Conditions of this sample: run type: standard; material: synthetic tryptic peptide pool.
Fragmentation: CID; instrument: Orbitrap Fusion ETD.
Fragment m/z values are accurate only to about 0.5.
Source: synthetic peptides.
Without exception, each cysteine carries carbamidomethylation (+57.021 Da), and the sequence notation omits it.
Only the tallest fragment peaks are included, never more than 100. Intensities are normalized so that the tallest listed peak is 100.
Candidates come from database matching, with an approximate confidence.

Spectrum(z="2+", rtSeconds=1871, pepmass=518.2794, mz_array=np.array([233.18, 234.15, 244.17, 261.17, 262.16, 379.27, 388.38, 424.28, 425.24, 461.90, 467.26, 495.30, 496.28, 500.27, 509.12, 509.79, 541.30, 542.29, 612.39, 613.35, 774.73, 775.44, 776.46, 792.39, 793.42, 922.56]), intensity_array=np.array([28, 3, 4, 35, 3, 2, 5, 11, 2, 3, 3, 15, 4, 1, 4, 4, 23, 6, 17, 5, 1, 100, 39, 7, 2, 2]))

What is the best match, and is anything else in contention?
LFYAPAEPK (high, 99%)

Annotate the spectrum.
[(244.17, "y2"), (541.30, "y5"), (612.39, "y6"), (775.44, "y7"), (388.38, "y7^2"), (922.56, "y8"), (461.90, "y8^2"), (261.17, "b2"), (424.28, "b3"), (495.30, "b4"), (792.39, "b7"), (379.27, "y7-H2O^2"), (233.18, "a2"), (467.26, "a4"), (425.24, "b3 13C"), (496.28, "b4 13C"), (542.29, "y5 13C"), (613.35, "y6 13C"), (776.46, "y7 13C"), (793.42, "b7 13C")]

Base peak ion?
The signal at m/z 775.44 is annotated y7: the last 7 residues (YAPAEPK), charge 1+.

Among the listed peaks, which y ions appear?
y2, y5, y6, y7 and y8.